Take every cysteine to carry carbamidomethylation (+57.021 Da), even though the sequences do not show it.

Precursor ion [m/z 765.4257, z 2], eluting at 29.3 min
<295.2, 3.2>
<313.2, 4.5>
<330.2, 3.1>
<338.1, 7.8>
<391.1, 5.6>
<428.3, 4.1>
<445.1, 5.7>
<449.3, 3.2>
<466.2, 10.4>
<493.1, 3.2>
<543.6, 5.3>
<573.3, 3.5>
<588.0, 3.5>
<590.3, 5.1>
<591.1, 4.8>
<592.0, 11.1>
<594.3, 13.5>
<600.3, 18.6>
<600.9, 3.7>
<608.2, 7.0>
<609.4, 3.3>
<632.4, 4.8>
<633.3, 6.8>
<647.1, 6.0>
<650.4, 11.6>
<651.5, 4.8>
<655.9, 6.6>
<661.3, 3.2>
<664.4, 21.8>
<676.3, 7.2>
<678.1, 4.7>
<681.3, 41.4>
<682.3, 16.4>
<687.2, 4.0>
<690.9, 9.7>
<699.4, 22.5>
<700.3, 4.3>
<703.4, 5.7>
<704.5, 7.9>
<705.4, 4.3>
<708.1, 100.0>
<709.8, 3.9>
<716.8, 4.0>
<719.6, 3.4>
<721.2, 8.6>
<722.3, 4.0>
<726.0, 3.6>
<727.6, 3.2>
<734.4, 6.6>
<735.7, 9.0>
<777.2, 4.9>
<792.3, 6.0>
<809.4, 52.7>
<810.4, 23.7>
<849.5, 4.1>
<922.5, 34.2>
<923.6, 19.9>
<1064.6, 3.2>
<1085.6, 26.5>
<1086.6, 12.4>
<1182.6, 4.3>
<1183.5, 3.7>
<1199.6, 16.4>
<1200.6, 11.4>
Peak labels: y2 = 338.1; y3 = 466.2; y4 = 594.3; y5 = 681.3; y6 = 809.4; y7 = 922.5; y8 = 1085.6; y9 = 1199.6; y9++ = 600.3; y11++ = 708.1; b4 = 445.1; b5 = 608.2; b6 = 721.2; b9 = 1064.6; y6-NH3 = 792.3; y9-NH3 = 1182.6; b3-H2O = 313.2; b5-H2O = 590.3; b6-H2O = 703.4; y10++ or y5-NH3 = 664.4; y5 isotope = 682.3; b6 isotope = 722.3; y6 isotope = 810.4; y7 isotope = 923.6; y8 isotope = 1086.6; y9-NH3 isotope = 1183.5; y9 isotope = 1200.6
Proposed peptides:
  DSKNYIKSKKYR - 0.99
Mods: none
Mass error: +0.4 ppm
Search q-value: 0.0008
Protein: 1,3-beta-glucanosyltransferase gas2 (gas2, Q9USU5)
Neutral mass: 1528.837 Da
Peptide ends: one end was not made by the enzyme
Order not shown by the fragments: S2-K3, Y11-R12

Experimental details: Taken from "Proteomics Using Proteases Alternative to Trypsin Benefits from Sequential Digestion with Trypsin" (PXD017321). Origin (species): Schizosaccharomyces pombe OY26. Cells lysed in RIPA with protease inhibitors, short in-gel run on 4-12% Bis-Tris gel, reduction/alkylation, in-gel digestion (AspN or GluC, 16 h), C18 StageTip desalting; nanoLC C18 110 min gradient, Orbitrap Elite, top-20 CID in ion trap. Sample conditions: strain: oy26; material: whole cell lysate; extract: in-gel digest with AspN. The peptides come from proteins digested with Asp-N. Instrument and fragmentation method: LTQ Orbitrap Elite, CID. Fragment masses are of low resolution, good to about 0.5 m/z.